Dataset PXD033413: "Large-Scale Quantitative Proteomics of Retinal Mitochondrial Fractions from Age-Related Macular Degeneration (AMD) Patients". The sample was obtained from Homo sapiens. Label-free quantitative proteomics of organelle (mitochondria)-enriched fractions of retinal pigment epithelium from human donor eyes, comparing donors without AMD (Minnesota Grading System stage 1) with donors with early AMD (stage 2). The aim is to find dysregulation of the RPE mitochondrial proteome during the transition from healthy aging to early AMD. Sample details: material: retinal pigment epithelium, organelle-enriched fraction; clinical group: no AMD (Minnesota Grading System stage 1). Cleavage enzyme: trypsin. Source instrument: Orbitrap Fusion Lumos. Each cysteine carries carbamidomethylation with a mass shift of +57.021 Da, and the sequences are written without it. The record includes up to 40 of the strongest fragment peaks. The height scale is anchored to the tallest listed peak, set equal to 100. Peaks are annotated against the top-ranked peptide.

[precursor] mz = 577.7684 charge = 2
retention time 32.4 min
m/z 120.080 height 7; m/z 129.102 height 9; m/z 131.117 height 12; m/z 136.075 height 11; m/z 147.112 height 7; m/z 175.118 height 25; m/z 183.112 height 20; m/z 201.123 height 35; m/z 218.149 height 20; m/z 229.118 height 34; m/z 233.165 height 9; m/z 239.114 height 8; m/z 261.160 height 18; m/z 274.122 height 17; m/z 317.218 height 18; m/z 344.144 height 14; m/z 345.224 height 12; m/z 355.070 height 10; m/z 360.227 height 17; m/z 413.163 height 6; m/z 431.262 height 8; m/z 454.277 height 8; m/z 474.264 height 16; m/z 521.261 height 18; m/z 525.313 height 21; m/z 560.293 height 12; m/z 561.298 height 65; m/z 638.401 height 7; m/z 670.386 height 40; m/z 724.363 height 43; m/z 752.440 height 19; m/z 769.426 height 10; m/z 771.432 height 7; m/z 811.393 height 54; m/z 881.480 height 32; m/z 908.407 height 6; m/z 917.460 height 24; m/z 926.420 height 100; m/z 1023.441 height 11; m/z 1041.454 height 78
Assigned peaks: 175.118 (y1 +R) | 345.224 (y3 +AV) | 474.264 (y4 +E) | 561.298 (y5 +S) | 724.363 (y6 +Y) | 811.393 (y7 +S) | 926.420 (y8 +D) | 1041.454 (y9 +D) | 229.118 (b2 +LD) | 344.144 (b3 +D) | 908.407 (y8-H2O) | 1023.441 (y9-H2O) | 413.163 (b4-H2O) | 201.123 (a2) | 136.075 (Imm-Y)
Match: LDDSYSEAVR
Estimated confidence: secure, 99%
Chemical formula: C48H75N13O20
Calculated mass: 1153.5251 Da
Precursor error: -2.5 ppm
Intensity explained: 57%
Cleavages seen: 8 of 9
Protein match: Kinectin (KTN1, Q86UP2)
Residues: 1241-1250
Organism: Homo sapiens
Order taken from the database: A8-V9
Probably mixed in: LCENIAGHLK, 2+, precursor 577.80. Ions: 147.112 (y1) | 274.122 (b2) | 454.277 (y4) | 525.313 (y5) | 638.401 (y6) | 752.440 (y7) | 881.480 (y8)